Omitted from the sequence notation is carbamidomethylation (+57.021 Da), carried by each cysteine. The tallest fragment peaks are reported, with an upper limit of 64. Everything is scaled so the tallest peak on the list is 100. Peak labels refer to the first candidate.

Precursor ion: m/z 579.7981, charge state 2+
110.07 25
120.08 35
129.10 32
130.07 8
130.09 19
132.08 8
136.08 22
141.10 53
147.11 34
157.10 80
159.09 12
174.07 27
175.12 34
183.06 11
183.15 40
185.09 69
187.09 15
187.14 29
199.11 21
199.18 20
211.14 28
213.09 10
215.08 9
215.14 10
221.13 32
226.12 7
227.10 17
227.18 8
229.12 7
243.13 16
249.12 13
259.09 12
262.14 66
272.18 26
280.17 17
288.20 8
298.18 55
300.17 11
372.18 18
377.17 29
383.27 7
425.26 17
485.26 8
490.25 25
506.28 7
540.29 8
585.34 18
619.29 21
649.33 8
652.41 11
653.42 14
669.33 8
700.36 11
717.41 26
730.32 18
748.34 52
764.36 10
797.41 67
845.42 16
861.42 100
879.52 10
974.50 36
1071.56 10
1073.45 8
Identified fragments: y1 +K at 147.11, y2 +D at 262.14, y3 +D at 377.17, y4 +L at 490.25, y5 +E at 619.29, y6 +E at 748.34, y7 +I at 861.42, y8 +L at 974.50, y9 +P at 1071.56, b2 +SP at 185.09, b3 +L at 298.18, y1-18 at 129.10, y1-17 at 130.09, y6-18 at 730.32, b3-18 at 280.17, a2 at 157.10, internal-PL-28 at 183.15, internal-LI-28 at 199.18, internal-PL at 211.14, internal-IE-28 at 215.14, internal-LI at 227.18, internal-LD at 229.12, internal-IE at 243.13, internal-EE at 259.09, internal-IEE at 372.18, internal-LIEE at 485.26
Proposed peptide: SPLIEELDDK (99%)
Modifications: none
Elemental formula: C50H83N11O20
Theoretical neutral mass: 1157.5816 Da
Bond coverage: 9 of 9
Measured neutral mass: 1157.582 Da
Order not fixed by the main ion series: none

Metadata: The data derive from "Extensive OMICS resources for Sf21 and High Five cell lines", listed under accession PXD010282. The study covers Spodoptera frugiperda and Trichoplusia ni. Sample conditions: strain: Sf21; material: cells; extract: tryptic peptides, high pH reversed-phase prefractionated; method: MaxQuant Andromeda peak list, HCD FTMS. The digestion used trypsin. Charge deconvolution was applied to those fragments whose charge was readable.